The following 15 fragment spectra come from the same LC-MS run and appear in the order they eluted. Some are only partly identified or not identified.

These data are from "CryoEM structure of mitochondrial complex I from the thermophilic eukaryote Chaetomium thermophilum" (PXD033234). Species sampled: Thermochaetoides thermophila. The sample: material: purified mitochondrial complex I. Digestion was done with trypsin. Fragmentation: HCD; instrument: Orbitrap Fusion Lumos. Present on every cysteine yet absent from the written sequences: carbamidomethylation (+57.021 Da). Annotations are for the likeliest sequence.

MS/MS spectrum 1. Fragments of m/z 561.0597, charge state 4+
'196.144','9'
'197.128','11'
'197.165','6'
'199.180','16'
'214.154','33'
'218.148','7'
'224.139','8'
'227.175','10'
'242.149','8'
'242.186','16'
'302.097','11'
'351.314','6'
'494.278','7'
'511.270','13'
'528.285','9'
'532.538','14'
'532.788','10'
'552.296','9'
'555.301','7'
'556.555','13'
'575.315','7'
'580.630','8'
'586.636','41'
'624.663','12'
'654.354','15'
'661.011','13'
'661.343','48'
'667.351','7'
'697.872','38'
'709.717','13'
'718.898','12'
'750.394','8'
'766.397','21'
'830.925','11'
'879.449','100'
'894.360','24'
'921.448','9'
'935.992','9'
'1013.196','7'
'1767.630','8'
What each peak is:
575.32  y5
654.35  y11 2+
697.87  y12 2+ +S
766.40  y13 2+ +H
511.27  y13 3+
830.93  y14 2+ +E
879.45  y15 2+ +P
586.64  y15 3+
935.99  y16 2+ +I
709.72  y18 3+ +KQ
532.54  y18 4+
242.19  b2 +LK
556.56  precursor-NH3 4+
214.15  int QI-CO
242.15  int QI
532.79  y18 4+ M+1
Peptide matches:
1. LKQIPEHSVYRQSVEAVTR at M+1	0.99
Formula: C98H162N30O30
Measured neutral mass: 2240.210 Da (M+1 peak)
Order not fixed by the main ion series: V9-V14, E15-R19

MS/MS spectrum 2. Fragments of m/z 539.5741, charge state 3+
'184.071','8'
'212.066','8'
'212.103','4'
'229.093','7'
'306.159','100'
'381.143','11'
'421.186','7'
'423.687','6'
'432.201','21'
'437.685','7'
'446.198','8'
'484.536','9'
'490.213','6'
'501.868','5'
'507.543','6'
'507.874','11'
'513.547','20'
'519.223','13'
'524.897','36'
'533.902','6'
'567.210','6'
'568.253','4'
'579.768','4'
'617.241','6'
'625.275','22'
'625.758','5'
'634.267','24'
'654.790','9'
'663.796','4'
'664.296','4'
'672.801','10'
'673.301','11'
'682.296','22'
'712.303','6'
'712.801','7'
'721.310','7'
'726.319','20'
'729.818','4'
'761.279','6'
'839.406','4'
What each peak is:
306.16  y2 +MR
421.19  y3 +D
568.25  y4 +F
625.28  y5 +G
726.32  y6 +T
839.41  y7 +I
229.09  b2 +NN
567.21  b5 +GE[Cation:Al]K
446.20  b8 2+ +PNI
212.07  b2-NH3
761.28  b7-NH3
381.14  b7-NH3 2+
437.69  b8-NH3 2+
712.80  b13-H2O 2+
533.90  precursor-NH3 3+
212.10  int PN
Peptide matches:
1. NNGEKPNITGFDMR with an aluminium ion in place of three protons (+23.958 Da); the site is not settled	0.90
Measured neutral mass: 1615.700 Da

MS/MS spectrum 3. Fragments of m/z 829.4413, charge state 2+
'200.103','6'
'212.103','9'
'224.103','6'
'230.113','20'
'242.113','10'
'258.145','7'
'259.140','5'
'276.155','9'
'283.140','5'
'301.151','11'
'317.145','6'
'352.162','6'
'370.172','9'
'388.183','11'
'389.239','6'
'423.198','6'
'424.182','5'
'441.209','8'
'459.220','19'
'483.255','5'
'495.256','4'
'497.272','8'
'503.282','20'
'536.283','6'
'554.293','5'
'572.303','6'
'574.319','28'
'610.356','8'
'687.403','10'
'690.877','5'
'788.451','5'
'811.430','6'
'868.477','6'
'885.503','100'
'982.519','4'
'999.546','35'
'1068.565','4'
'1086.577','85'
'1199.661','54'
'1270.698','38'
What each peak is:
276.16  y2 +EK
389.24  y3 +I
503.28  y4 +N
574.32  y5 +A
687.40  y6 +L
788.45  y7 +T
885.50  y8 +P
999.55  y9 +N
1086.58  y10 +S
1199.66  y11 +L
1270.70  y12 +A
388.18  b4
459.22  b5 +A
572.30  b6 +L
258.15  y2-H2O
868.48  y8-NH3
982.52  y9-NH3
1068.57  y10-H2O
690.88  y13-H2O 2+
242.11  b3-H2O
370.17  b4-H2O
441.21  b5-H2O
554.29  b6-H2O
200.10  int QA
212.10  int NP
230.11  int TQ
283.14  int TQA-H2O
301.15  int TQA
317.15  int STQ
497.27  int PTLAN
610.36  int PTLANI
Peptide matches:
1. ASTQALSNPTLANIEK	0.99
Formula: C70H120N20O26
Measured neutral mass: 1656.868 Da
Order not fixed by the main ion series: A1-Q4, E15-K16

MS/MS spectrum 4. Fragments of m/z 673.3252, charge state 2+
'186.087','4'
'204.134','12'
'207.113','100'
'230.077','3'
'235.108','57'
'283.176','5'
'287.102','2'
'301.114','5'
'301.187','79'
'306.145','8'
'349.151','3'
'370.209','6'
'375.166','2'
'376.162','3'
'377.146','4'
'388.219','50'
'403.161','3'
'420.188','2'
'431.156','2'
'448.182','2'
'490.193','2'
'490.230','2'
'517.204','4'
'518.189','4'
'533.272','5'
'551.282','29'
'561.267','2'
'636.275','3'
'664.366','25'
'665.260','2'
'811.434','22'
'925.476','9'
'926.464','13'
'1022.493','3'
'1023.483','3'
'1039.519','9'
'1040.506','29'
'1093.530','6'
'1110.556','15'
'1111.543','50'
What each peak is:
204.13  y2 +GK
301.19  y3 +P
388.22  y4 +S
551.28  y5 +Y
664.37  y6 +L
811.43  y7 +F
926.46  y8 +N[Deamidated]
1040.51  y9 +N
1111.54  y10 +A
235.11  b2 +AY
306.15  b3 +A
420.19  b4 +N
283.18  y3-H2O
370.21  y4-H2O
533.27  y5-H2O
1022.49  y9-H2O
1023.48  y9-NH3
1093.53  y10-H2O
403.16  b4-NH3
517.20  b5-H2O
518.19  b5-NH3
665.26  b6-NH3
207.11  a2
186.09  int AN
230.08  int NN[Deamidated]
301.11  int ANN[Deamidated]
349.15  int YAN
377.15  int NN[Deamidated]F
448.18  int ANN[Deamidated]F
490.23  int NN[Deamidated]FL
Peptide matches:
1. AYANN[Deamidated]FLYSPGK	0.90
2. AYAN[Deamidated]NFLYSPGK	0.05
These differ only in where the modification sits.
Formula: C63H88N14O19
Measured neutral mass: 1344.636 Da
Order not fixed by the main ion series: A1-Y2, G11-K12

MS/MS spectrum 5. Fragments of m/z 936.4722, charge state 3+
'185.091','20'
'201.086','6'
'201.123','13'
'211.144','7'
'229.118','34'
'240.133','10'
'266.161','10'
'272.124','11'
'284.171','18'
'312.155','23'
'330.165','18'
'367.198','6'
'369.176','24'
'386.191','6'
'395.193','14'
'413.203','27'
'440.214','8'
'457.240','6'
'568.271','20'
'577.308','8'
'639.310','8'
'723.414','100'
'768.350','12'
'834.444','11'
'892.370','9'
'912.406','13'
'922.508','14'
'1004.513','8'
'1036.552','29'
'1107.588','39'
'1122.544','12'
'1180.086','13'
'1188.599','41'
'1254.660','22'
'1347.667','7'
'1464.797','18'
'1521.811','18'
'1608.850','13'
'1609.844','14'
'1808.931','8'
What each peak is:
284.17  y2 +HK
723.41  y6
922.51  y8 +AQ
1036.55  y9 +N
1107.59  y10 +A
1254.66  y11 +F
1464.80  y13 +PL
1521.81  y14 +G
1608.85  y15 +S
1808.93  y17 +AE
1004.51  y19 2+ +AQ
1188.60  y23 2+
229.12  b2 +ID
330.17  b3 +T
266.16  y2-H2O
834.44  y7-NH3
1180.09  y23-NH3 2+
312.16  b3-H2O
413.20  b4-H2O
201.12  a2
201.09  int AE
211.14  int PL
240.13  int PAA
272.12  int AAE
369.18  int PAAE
440.21  int PAAEA
568.27  int PAAEAQ
577.31  int PQTLH
1609.84  y15 M+1
Peptide matches:
1. IDTTPAAEAQAESGPLFANAQPQTLHK at M+1	0.99
Formula: C122H192N34O42
Measured neutral mass: 2806.395 Da (M+1 peak)
Order not fixed by the main ion series: I1-D2, P5-E8, A9-Q10, A11-E12, P15-L16, A20-Q21, P22-L25, H26-K27

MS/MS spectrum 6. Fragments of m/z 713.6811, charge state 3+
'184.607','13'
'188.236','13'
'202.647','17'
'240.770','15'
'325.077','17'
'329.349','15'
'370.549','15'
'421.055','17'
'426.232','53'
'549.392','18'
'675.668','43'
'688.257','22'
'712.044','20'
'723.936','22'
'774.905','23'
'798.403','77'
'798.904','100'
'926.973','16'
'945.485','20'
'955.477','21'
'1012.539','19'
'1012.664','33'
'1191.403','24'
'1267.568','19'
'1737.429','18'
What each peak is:
426.23  y6 2+
798.40  y13 2+
926.97  y15 2+ +EK
955.48  y16 2+ +G
675.67  y17 3+ +N[Deamidated]
798.90  y13 2+ M+1
Peptide matches:
1. NN[Deamidated]GEKPNITGFDMREFLR	0.45
2. N[Deamidated]NGEKPNITGFDMREFLR	0.15
Measured neutral mass: 2138.021 Da

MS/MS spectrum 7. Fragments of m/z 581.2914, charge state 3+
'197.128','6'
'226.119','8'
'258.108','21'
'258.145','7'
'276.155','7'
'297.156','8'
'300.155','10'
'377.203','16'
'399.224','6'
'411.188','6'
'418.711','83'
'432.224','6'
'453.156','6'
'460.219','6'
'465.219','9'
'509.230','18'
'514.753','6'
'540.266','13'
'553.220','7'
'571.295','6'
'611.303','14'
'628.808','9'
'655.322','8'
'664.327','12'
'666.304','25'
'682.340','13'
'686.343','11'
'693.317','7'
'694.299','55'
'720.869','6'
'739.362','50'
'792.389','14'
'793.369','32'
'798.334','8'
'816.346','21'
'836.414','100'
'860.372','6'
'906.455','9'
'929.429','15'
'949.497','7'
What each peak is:
276.16  y2 +EK
377.20  y3 +T
540.27  y4 +Y
611.30  y5 +A
682.34  y6 +A
739.36  y7 +G
836.41  y8 +P
418.71  y8 2+
949.50  y9 +L
686.34  y13 2+
258.11  b3 +GAE
694.30  b7
793.37  b8 +V
906.46  b9 +L
258.15  y2-H2O
664.33  y6-H2O
666.30  a7
226.12  int PGA
297.16  int PGAA
453.16  int EIAD[Cation:Al]
460.22  int PGAAY
Peptide matches:
1. GAEIADIVLPGAAYTEK and an aluminium ion in place of three protons (+23.958 Da), position not fixed by the fragments	0.90
Measured neutral mass: 1740.852 Da

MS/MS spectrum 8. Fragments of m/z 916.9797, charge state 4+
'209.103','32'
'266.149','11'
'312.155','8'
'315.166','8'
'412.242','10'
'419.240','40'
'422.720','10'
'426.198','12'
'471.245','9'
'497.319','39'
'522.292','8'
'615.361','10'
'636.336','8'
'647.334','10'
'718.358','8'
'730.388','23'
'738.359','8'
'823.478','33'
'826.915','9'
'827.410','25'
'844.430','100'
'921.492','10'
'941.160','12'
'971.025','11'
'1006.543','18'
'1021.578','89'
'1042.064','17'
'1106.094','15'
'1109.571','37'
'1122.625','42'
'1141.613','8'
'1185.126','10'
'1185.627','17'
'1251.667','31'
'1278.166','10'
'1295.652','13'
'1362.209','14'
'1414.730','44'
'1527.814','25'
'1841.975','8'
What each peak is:
497.32  y4
823.48  y8
412.24  y8 2+
1021.58  y10 +PT
1122.63  y11 +T
1251.67  y12 +E
1414.73  y13 +Y
1527.81  y14 +L
1841.98  y17 +SNI
921.49  y17 2+
971.03  y18 2+ +V
1006.54  y19 2+ +A
1042.06  y20 2+ +A
1106.09  y21 2+ +Q
1141.61  y22 2+ +A
1185.13  y23 2+ +S
1278.17  y24 2+ +W
1362.21  y26 2+ +PA
209.10  b2 +HA
419.24  b4 +PL
615.36  b6 +PV
730.39  b7 +D
844.43  b8 +N
422.72  b8 2+
471.25  b9 2+ +P
1109.57  b11 +PA
1295.65  b12 +W
826.92  b16 2+
827.41  b8-NH3
718.36  b14-H2O 2+
266.15  int PPA
312.16  int PVD
315.17  int SNI
426.20  int PVDN
522.29  int PLPVD
636.34  int PLPVDN
1185.63  y23 2+ M+1
Peptide matches:
1. HAPLPVDNPPAWSAQAAVSNILYETPTPSAAPPKR at M+1	0.99
Formula: C166H255N45O49
Measured neutral mass: 3663.890 Da (M+1 peak)
Order not fixed by the main ion series: H1-A2, P3-L4, P5-V6, P10-A11, S19-I21, P26-T27, P28-A31, P32-R35

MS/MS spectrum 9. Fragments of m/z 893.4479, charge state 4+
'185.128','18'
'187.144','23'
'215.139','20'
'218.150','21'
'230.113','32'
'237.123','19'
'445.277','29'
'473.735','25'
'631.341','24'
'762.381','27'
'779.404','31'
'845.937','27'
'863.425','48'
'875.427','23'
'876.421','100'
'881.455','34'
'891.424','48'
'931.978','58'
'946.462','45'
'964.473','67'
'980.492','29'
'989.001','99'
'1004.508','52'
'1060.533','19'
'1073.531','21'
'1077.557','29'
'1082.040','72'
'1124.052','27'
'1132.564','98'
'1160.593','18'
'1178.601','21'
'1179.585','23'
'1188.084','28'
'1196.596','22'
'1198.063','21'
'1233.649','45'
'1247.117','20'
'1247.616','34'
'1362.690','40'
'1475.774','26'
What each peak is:
218.15  y2 +AK
445.28  y4 +NL
631.34  y6 +AD
762.38  y7 +M
891.42  y8 +E
1004.51  y9 +I
1233.65  y11 +TK
1362.69  y12 +E
1475.77  y13 +L
845.94  y15 2+ +NT
881.46  y16 2+ +A
931.98  y17 2+ +T
989.00  y18 2+ +N
1082.04  y19 2+ +W
1132.56  y20 2+ +T
1196.60  y21 2+ +Q
1247.12  y22 2+ +T
863.43  b8
964.47  b9 +T
1077.56  b10 +L
1178.60  b11 +T
980.49  b26 3+
1073.53  y19-NH3 2+
1124.05  y20-NH3 2+
1188.08  y21-NH3 2+
946.46  b9-H2O
473.74  b9-H2O 2+
1060.53  b10-NH3
1160.59  b11-H2O
237.12  a2
185.13  int LA
187.14  int LT-CO
215.14  int LT
230.11  int TQ
1247.62  y22 2+ M+1
Peptide matches:
1. YTDKANGLTLTQTWNTANTLETKIEMADNLAK at M+1	0.95
Formula: C154H249N41O54S
Measured neutral mass: 3569.762 Da (M+1 peak)
Order not fixed by the main ion series: Y1-L8, N18-T19, T22-K23, A27-D28, N29-L30, A31-K32

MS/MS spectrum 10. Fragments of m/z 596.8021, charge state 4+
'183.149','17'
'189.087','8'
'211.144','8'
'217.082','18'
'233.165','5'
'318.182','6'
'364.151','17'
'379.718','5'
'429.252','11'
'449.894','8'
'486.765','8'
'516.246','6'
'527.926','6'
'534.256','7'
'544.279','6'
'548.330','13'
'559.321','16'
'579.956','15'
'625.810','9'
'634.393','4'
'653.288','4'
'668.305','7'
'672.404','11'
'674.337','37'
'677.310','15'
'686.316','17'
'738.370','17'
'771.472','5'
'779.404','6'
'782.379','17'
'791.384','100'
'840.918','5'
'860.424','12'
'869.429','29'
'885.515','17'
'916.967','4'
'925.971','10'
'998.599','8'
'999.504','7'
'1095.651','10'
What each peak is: -
Peptide matches: no confident match
Measured neutral mass: 2383.179 Da

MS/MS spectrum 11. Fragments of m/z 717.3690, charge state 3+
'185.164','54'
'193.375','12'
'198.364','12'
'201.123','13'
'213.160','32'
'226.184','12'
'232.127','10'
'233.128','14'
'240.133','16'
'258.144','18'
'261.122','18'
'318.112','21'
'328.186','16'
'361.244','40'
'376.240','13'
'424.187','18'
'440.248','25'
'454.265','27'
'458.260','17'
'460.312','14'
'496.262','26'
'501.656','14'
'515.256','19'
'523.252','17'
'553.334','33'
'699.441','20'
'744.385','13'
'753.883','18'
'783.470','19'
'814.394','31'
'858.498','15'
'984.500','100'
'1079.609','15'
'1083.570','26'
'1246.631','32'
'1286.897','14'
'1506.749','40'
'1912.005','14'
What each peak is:
496.26  y4
814.39  y7 +FGN
984.50  y9 +GI
1083.57  y10 +V
1246.63  y11 +Y
1506.75  y13 +PY
753.88  y13 2+
213.16  b2 +VL
328.19  b3 +D
185.16  a2
233.13  int PY-CO
261.12  int PY
318.11  int DAM
424.19  int PYY
523.25  int PYYV
Peptide matches:
1. VLDAMLPYYVGIFGNPHSR at M+1	0.90
Formula: C100H149N25O26S
Measured neutral mass: 2149.085 Da (M+1 peak)
Order not fixed by the main ion series: V1-L2, A4-L6, P7-Y8, G11-I12, F13-N15, P16-R19

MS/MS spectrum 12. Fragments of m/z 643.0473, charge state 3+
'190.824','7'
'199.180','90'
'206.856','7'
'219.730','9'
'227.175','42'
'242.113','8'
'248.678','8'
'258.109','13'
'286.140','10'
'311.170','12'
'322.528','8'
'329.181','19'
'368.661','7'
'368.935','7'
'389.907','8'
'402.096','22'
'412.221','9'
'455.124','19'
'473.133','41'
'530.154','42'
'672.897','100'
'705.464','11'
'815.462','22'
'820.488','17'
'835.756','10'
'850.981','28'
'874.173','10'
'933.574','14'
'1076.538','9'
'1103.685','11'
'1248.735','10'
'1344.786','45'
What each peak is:
705.46  y6
820.49  y7 +D
933.57  y8 +L
1103.69  y10 +GL
1344.79  y13 +PGS
672.90  y13 2+
815.46  y16 2+ +N[Deamidated]GL
850.98  y17 2+ +A
227.18  b2 +LL
199.18  a2
242.11  int PGS
286.14  int N[Deamidated]GL
412.22  int PGSGL
Peptide matches:
1. LLAN[Deamidated]GLPGSGLLDAIVFKK	0.90
Formula: C90H151N21O25
Measured neutral mass: 1926.120 Da
Order not fixed by the main ion series: N4-L6, P7-S9, G10-L11, A14-K19

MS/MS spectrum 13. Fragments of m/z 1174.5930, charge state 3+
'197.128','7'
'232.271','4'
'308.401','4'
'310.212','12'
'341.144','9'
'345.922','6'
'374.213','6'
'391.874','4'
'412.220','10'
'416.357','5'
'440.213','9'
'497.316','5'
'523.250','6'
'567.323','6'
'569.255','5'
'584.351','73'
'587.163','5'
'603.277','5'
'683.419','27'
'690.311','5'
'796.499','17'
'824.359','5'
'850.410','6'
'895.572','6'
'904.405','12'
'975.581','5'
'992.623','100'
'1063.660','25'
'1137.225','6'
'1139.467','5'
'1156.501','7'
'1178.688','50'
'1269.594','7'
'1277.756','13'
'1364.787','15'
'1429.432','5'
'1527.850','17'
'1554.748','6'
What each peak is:
374.21  y3 +AQR
584.35  y5 +PL
683.42  y6 +V
796.50  y7 +I
895.57  y8 +V
992.62  y9 +P
1063.66  y10 +A
1178.69  y11 +D
1277.76  y12 +V
1364.79  y13 +S
1527.85  y14 +Y
824.36  b8
1156.50  b11 +FGQ
1269.59  b12 +L
567.32  y5-NH3
1139.47  b11-NH3
197.13  int PV
310.21  int PVI
341.14  int PEGG
440.21  int PEGGV
603.28  int PEGGVY
Peptide matches:
1. AFAFGDNTFGQLGVEPEGGVYSVDAPVIVPLAQR at M+1	0.85
Formula: C161H242N40O49
Measured neutral mass: 3520.757 Da (M+1 peak)
Order not fixed by the main ion series: A1-T8, F9-Q11, G13-V20, P30-L31, A32-R34

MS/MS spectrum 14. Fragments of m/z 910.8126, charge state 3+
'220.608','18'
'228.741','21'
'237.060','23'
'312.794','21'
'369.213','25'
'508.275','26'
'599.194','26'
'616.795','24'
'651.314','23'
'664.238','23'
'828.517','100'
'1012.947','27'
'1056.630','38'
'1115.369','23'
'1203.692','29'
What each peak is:
828.52  y8
1056.63  y10 +DI
1203.69  y11 +F
369.21  int PTVA
508.28  int PPALE
Peptide matches:
1. VNN[Deamidated]GKPPALETFEEFDIPTVASLLK	0.45
2. VN[Deamidated]NGKPPALETFEEFDIPTVASLLK	0.15
Measured neutral mass: 2729.416 Da

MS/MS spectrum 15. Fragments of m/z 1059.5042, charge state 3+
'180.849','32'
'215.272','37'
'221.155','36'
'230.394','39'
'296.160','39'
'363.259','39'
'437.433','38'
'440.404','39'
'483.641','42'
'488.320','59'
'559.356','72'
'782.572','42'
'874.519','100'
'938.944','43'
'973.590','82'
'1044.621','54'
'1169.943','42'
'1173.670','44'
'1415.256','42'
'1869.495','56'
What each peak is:
488.32  y4
559.36  y5 +A
874.52  y8 +AML
973.59  y9 +V
1044.62  y10 +A
1173.67  y11 +E
Peptide matches:
1. AAEEICDSGMAPLDVDEQAEAVAMLATVLR at M+1	0.60
Measured neutral mass: 3175.491 Da (M+1 peak)